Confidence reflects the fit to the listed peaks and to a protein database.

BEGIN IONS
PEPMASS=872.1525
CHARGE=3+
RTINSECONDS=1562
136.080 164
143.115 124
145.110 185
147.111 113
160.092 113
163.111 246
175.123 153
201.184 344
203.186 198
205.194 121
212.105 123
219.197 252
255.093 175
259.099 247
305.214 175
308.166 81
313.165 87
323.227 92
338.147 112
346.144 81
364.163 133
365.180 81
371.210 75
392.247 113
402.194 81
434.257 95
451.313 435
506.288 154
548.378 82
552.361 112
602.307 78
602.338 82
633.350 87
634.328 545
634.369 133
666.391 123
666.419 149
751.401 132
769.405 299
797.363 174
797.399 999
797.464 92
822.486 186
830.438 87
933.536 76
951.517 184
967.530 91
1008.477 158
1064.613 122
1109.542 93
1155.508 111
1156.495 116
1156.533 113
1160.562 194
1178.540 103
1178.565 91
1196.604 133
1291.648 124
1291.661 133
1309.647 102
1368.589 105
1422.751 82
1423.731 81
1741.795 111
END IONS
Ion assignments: 451.31: y1 +K[iTRAQ8plex], 552.36: y2 +T, 666.42: y3 +N, 822.49: y5 +GV, 951.52: y6 +E, 1064.61: y7 +I, 392.25: b1 +[iTRAQ8plex]-S, 506.29: b2 +N, 797.40: b4 +QY, 1008.48: b6 +PN, 1109.54: b7 +T, 1196.60: b8 +S, 1309.65: b9 +L, 1422.75: b10 +I, 933.54: y6-H2O, 1178.57: b8-H2O, 1291.66: b9-H2O, 769.41: a4
Match: [iTRAQ8plex]-SNQYPNTSLIQIEGVNTK[iTRAQ8plex] - confident
Chemical formula: C100[13C]14H188N30[15N]2O37
Theoretical neutral mass: 2613.4224 Da
Precursor error: +5.1 ppm
Cleavages seen: 14 of 17
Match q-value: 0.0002
Neutral mass: 2613.436 Da

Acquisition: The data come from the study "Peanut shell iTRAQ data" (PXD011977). Material from Arachis hypogaea was analysed. Sample conditions: run type: fraction series; material: shell; extract: high-pH reversed-phase peptide fraction; itraq channels: mixed treatment conditions. Proteins were cut into peptides with trypsin. Spectra were acquired on TripleTOF 5600.